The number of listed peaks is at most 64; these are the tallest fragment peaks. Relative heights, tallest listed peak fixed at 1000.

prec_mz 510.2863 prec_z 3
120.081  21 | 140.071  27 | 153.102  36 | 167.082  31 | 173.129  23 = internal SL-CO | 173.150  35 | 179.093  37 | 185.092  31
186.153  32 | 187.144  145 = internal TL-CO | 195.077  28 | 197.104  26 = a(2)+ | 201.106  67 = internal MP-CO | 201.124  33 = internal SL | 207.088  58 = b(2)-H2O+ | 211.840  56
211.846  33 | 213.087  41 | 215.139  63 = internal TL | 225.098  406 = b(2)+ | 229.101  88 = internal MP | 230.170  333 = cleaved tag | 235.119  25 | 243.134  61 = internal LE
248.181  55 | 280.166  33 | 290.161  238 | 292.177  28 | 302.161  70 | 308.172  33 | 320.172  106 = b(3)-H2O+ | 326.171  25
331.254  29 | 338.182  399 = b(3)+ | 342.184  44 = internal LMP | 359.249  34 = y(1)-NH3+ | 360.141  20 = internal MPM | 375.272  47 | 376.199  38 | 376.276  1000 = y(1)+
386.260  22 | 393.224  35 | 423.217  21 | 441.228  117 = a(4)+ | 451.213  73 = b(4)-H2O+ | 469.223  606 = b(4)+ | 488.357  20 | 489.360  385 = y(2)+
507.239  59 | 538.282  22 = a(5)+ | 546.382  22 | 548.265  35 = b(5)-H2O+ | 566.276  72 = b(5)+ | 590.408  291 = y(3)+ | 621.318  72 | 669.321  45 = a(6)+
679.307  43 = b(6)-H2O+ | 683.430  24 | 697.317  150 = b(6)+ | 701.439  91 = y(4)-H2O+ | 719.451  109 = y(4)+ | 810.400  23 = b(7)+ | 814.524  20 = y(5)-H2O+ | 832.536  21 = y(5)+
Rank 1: HSLMPMLETLK[TMT6plex]
Probability: 0.99
Share of listed intensity explained: 79% | Bond coverage: 9 of 10 | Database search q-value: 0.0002 | Organism: Mus musculus | Measured neutral mass: 1527.837 Da

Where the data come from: This sample is of Mus musculus origin. Experimental condition: material: liver. The proteins had been digested by trypsin. These spectra were measured on Q Exactive HF.